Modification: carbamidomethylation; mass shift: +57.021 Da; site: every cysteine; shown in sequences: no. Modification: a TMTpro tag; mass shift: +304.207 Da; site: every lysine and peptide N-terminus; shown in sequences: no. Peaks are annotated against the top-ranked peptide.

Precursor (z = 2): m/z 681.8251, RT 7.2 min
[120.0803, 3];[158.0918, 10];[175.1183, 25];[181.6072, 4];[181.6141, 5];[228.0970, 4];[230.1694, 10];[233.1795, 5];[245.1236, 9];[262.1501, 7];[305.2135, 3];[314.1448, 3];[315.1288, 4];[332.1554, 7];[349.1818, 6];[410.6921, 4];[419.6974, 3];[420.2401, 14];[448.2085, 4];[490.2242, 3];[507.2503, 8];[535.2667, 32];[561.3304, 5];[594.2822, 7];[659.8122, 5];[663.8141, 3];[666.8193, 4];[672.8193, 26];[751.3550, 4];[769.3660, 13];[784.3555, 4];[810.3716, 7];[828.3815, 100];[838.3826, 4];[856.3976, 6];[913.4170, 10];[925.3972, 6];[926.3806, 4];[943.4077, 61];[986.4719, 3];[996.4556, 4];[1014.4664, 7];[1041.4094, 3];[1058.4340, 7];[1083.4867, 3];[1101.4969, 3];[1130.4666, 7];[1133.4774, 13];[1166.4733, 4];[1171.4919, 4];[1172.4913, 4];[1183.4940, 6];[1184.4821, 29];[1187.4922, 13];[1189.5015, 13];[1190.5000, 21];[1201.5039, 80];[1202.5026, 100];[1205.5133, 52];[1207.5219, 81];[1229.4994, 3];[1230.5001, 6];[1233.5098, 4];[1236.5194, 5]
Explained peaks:
y1 +R 175.1183
y2 +S 262.1501
y3 +S 349.1818
y5 +GT 507.2503
y6 +S 594.2822
y8 +FS 828.3815
y9 +D 943.4077
b1 +D 420.2401
b2 +D 535.2667
b4 +FS 769.3660
b5 +S 856.3976
b6 +G 913.4170
b7 +T 1014.4664
b8 +S 1101.4969
y1-NH3 158.0918
y2-NH3 245.1236
y3-NH3 332.1554
y5-NH3 490.2242
y8-H2O 810.3716
y9-H2O 925.3972
y9-NH3 926.3806
b4-H2O 751.3550
b5-H2O 838.3826
b7-H2O 996.4556
b8-H2O 1083.4867
a7 986.4719
precursor-H2O^2 672.8193
Imm-F 120.0803
tag ion 305.2135
Candidate: DDFSSGTSSR (confidence 0.99)
Modified residues: only the fixed ones; Calculated monoisotopic mass: 1361.6384 Da; Precursor mass error: -2.0 ppm; Matched intensity: 43%; Cleavages seen: 8 of 9; Protein match: Glycerol-3-phosphate dehydrogenase, mitochondrial (GPD2, P43304); Taxon: Homo sapiens; Neutral mass: 1361.636 Da

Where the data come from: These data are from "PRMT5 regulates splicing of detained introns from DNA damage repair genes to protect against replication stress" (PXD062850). In terms of species, the sample is from Homo sapiens. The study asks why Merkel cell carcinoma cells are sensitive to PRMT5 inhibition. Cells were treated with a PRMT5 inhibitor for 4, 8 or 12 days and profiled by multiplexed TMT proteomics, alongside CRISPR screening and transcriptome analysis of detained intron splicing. The sample: material: Merkel cell carcinoma cells. Proteins were digested with trypsin. Tandem mass spectra were obtained on Orbitrap Eclipse by means of HCD fragmentation.